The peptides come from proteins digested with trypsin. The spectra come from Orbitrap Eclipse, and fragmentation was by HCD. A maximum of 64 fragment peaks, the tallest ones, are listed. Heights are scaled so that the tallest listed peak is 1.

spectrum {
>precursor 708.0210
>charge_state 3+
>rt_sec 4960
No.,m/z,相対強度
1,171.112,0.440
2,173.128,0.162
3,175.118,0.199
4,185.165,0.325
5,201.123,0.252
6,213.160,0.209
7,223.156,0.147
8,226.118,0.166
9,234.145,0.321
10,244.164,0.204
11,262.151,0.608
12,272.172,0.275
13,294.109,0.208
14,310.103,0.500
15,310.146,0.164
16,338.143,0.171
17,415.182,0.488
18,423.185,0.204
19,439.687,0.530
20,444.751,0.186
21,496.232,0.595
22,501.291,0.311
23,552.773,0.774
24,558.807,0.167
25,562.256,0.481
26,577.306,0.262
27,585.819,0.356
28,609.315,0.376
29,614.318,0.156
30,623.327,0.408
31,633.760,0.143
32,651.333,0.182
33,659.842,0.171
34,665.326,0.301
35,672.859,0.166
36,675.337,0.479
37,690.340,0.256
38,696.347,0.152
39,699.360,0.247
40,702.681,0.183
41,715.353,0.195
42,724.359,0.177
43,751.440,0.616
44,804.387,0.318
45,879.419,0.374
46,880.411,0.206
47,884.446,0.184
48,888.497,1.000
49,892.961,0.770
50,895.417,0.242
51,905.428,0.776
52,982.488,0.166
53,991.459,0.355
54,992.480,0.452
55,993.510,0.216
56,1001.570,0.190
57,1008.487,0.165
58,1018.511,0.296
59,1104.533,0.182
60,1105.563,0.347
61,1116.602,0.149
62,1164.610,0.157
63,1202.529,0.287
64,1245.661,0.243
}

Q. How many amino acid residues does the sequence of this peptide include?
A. The peptide is 19 residues long.

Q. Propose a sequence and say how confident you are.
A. [+42.0106]-ASHPDRGDILLTELQGDSR
Confidence: 0.99

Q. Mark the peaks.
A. y1 (175.118); y2 (262.151); a3 (310.146); b3 (338.143); b8^2 (439.687); b9^2 (496.232); b10^2 (552.773); y5 (562.256); b11^2 (609.315); b12-17^2 (651.333); b12^2 (659.842); y6 (675.337); b13-18^2 (715.353); b13^2 (724.359); y7 (804.387); y16-17^2 (884.446); y16^2 (892.961); y8 (905.428); b9 (991.459); y9 (1018.511); b10 (1104.533)
Probable co-eluting peptide: AVEDIHGLFSLSK/2 at m/z 708.38, with b2 (171.112); y2 (234.145); b4 (415.182); b6 (665.326); y9 (1001.570); y10 (1116.602)